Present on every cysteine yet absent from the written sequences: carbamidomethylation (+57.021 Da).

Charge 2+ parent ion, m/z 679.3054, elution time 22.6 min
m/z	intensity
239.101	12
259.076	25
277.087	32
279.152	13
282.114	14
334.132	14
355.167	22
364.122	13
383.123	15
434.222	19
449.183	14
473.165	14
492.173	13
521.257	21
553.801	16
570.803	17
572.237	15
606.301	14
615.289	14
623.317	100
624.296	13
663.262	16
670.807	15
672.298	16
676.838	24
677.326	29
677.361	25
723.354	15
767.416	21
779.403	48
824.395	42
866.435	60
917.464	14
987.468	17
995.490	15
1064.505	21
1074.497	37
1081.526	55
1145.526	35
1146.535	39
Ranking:
1. M[+15.9949]ESQSGVPTSYR	strong
Theoretical neutral mass: 1356.5980 Da; Precursor mass error: -1.3 ppm; Bonds covered: 5 of 11; Precursor neutral mass: 1356.596 Da; Residues whose order the peaks leave open: M1-E2, G6-V7, P8-R12
Fragment assignments: {"623.32": "y5", "779.40": "y7 +GV", "866.44": "y8 +S", "1081.53": "y10 +SQ", "277.09": "b2 +M[+15.9949]E", "364.12": "b3 +S", "492.17": "b4 +Q", "1064.51": "y10-NH3", "259.08": "b2-H2O"}
Likely co-fragmented peptide: IVASYTTTSGETK (2+), giving y4 434.22, y5 521.26, y7 723.35, y8 824.40, y10 1074.50, y11 1145.53

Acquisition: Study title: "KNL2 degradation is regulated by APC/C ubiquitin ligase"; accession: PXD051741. Sampled organism(s): Arabidopsis thaliana. Conditions of this sample: extract: IgG bead affinity purification, in-gel tryptic digest. Proteins were subjected to digestion with trypsin. Spectra were acquired on maXis.